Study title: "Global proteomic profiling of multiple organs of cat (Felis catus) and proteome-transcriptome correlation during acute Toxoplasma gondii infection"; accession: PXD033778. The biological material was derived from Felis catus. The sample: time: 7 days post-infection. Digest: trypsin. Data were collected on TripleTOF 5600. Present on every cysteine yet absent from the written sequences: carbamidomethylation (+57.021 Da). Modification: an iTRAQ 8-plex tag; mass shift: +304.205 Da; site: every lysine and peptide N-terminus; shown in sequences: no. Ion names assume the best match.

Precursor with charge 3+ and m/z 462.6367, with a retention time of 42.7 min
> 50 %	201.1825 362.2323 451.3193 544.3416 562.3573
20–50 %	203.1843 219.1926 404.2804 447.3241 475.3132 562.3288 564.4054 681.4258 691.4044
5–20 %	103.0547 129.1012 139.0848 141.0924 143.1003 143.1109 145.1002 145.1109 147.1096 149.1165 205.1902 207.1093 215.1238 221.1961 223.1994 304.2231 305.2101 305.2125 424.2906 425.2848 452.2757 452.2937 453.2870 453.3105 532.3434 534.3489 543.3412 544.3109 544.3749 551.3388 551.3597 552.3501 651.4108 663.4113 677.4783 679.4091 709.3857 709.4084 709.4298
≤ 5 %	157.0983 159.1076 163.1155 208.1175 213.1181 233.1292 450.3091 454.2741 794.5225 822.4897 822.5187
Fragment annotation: cleaved tag (305.2101), b1 (362.2323), a2 (447.3241), y1 (451.3193), b2 (475.3132), a3 (534.3489), b3-H2O (544.3416), b3 (562.3573), y2 (564.4054), y3 (677.4783), b4-H2O (691.4044), b4 (709.4084), b5 (822.4897)
Candidate peptides:
  GLSFLLK (confidence 75%)
  GISFIIK (confidence 25%)